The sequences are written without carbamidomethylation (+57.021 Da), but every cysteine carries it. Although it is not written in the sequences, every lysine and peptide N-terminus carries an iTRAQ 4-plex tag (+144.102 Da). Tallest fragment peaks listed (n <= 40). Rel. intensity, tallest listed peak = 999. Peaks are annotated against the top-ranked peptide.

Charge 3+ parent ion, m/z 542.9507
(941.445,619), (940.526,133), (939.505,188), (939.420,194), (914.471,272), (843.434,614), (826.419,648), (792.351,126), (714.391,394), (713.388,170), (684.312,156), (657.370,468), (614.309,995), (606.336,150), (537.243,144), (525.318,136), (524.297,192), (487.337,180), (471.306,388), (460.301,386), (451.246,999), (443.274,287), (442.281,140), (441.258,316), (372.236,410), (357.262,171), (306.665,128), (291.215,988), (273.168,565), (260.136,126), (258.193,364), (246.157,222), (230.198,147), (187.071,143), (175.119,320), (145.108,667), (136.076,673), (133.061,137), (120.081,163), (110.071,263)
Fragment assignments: 291.22 y1 | 451.25 y2 | 614.31 y3 | 258.19 b1 | 357.26 b2 | 471.31 b3 | 657.37 b5 | 714.39 b6 | 843.43 b7 | 914.47 b8 | 525.32 b4-NH3 | 230.20 a1 | 187.07 internal-AD | 136.08 immonium Y | 145.11 cleaved tag
Likeliest peptide: LVNADGEAVYCK, 0.99
Molecular formula: C65[13C]6H115N17[15N]2O22S
Monoisotopic mass: 1625.8327 Da
Precursor mass error: -1.5 ppm
Explained intensity: 54%
Cleavages seen: 10 of 11
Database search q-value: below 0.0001
From protein: Catalase (Cat, P24270)
Organism: Mus musculus
Neutral mass: 1625.830 Da

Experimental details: The sample analysed here came from Mus musculus. Experimental condition: material: sperm; itraq mix: Cmtm4 knockout and wild type. enzyme=trypsin. Spectra were acquired on Q Exactive.